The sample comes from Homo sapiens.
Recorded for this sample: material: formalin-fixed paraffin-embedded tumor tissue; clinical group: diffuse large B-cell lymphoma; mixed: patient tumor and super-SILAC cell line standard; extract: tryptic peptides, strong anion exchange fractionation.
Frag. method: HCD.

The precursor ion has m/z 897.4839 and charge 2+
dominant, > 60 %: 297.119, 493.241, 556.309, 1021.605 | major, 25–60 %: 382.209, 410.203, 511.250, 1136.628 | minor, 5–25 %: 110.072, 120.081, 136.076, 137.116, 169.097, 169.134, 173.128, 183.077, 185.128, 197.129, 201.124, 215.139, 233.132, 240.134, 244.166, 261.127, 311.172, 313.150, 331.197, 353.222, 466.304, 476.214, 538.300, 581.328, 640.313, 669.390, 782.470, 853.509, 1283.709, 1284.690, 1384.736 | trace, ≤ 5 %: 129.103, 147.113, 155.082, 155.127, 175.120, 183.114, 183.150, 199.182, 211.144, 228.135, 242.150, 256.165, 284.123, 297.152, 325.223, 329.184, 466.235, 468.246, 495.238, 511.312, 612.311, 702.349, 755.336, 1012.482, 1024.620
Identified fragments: 147.113 = y1, 244.166 = y2, 331.197 = y3, 556.309 = y6, 669.390 = y7, 782.470 = y8, 853.509 = y9, 1021.605 = y11, 511.312 = y11++, 1136.628 = y12, 1283.709 = y13, 1384.736 = y14, 183.077 = b2, 297.119 = b3, 410.203 = b4, 511.250 = b5, 1012.482 = b10, 129.103 = y1-H2O, 538.300 = y6-H2O, 493.241 = b5-H2O, 640.313 = b6-H2O, 755.336 = b7-H2O, 155.082 = a2, 382.209 = a4, 169.097 = int. PA, 183.150 = int. LP-CO, 185.128 = int. AL, 197.129 = int. LT-H2O, 211.144 = int. LP, 215.139 = int. LT, 228.135 = int. NL, 240.134 = int. PAA, 256.165 = int. AAL, 284.123 = int. DPA, 311.172 = int. NLT-H2O, 313.150 = int. PGAS, 329.184 = int. NLT, 466.304 = int. PAALL, 120.081 = immonium F
Rank 1: (-17.03)-QANLTFDPAALLPGASPK
Estimated confidence: 0.90
Chemical formula: C82H128N20O25
Monoisotopic mass: 1792.9359 Da
Precursor mass error: +9.6 ppm
Backbone bonds with an ion: 13 of 17
Protein match: CapZ-interacting protein (RCSD1, Q6JBY9)
Residues: 90-107
Organism: Homo sapiens
Residues whose order the peaks leave open: Q1-A2, P8-A9, P13-A15